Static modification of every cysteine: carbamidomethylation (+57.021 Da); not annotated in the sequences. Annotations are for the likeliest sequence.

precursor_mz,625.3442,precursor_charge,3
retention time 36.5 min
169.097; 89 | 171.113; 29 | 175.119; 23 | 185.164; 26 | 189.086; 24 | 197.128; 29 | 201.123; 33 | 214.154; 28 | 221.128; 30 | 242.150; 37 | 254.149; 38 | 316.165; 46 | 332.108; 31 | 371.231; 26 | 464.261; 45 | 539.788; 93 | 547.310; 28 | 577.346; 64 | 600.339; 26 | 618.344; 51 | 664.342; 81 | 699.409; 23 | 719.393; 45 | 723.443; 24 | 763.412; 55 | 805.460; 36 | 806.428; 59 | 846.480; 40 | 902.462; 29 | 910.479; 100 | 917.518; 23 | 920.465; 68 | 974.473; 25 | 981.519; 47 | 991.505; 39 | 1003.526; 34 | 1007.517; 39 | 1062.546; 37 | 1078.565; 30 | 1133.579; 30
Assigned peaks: {"547.31": "y5", "618.34": "y6", "719.39": "y7", "806.43": "y8", "920.47": "y9", "991.51": "y10", "1062.55": "y11", "1133.58": "y12", "171.11": "b2", "371.23": "b4", "600.34": "y6-18", "902.46": "y9-18", "974.47": "y10-17", "254.15": "b3-18", "723.44": "b8-18", "242.15": "internal VAA"}
Candidate peptides:
  LGTVATVVAAANSTALEASK	confident
Chemical formula: C80H140N22O29; Error: -2.6 ppm; Share of listed intensity explained: 36%; Cleavages seen: 10 of 19; Neutral mass: 1873.011 Da
Probable co-eluting peptide: GIPAFVAM(+15.99)LGTR [z=2] - y1 175.12, y6 664.34, y7 763.41, y8 910.48, y9 981.52, y10 1078.57

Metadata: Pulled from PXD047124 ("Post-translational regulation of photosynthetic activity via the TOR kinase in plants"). The sample was prepared from Nicotiana benthamiana. Sample details: material: leaf; treatment: biotin labelling; extract: streptavidin enrichment of biotinylated proteins. Digestion enzyme: trypsin. Precursors were fragmented using HCD; instrument: Q Exactive.